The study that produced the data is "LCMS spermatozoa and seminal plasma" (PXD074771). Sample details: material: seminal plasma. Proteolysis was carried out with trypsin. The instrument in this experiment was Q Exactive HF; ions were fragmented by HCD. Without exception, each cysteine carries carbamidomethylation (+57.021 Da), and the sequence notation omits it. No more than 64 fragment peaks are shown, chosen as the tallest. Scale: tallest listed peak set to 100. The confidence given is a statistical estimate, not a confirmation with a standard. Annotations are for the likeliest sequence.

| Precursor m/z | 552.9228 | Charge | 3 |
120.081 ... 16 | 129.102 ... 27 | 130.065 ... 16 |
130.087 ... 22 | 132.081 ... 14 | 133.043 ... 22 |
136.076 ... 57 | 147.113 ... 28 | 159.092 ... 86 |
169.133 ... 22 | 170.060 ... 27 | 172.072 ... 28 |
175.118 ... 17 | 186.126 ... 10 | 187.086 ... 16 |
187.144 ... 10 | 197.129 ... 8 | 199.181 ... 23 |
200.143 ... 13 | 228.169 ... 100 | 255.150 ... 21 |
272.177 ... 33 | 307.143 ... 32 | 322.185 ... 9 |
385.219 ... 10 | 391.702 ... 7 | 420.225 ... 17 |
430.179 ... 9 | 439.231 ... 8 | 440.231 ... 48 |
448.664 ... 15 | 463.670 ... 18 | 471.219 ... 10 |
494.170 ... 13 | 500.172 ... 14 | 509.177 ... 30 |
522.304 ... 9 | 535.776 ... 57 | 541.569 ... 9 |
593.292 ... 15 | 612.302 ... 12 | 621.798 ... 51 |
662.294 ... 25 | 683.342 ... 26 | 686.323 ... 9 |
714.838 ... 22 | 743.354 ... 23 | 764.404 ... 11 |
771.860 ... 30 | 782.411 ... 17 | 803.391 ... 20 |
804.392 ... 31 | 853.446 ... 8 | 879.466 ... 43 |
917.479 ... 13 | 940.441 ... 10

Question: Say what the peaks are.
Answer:
- 147.113: y1 +K
- 307.143: y2 +C
- 420.225: y3 +L
- 686.323: y5 +HE
- 535.776: y8++ +IRD
- 593.292: y9++ +D
- 621.798: y10++ +G
- 714.838: y11++ +W
- 743.354: y12++ +G
- 771.860: y13++ +G
- 172.072: b2 +NG
- 129.102: y1-H2O
- 130.087: y1-NH3
- 940.441: y7-NH3
- 385.219: internal DIR
- 133.043: immonium C(cam)
- 159.092: immonium W

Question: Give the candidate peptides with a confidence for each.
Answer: NGGWGDIRDHELCK
Estimated confidence: very high

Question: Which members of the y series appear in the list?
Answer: y1, y2, y3, y5, y8, y9, y10, y11, y12 and y13.

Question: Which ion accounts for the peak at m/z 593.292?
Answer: The ion at m/z 593.292 is y9++, corresponding to the last 9 residues (DIRDHELCK), charge 2+.

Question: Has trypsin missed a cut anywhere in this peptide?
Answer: Cleavage did not occur after R8; the total is 1.

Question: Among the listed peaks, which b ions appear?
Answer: b2.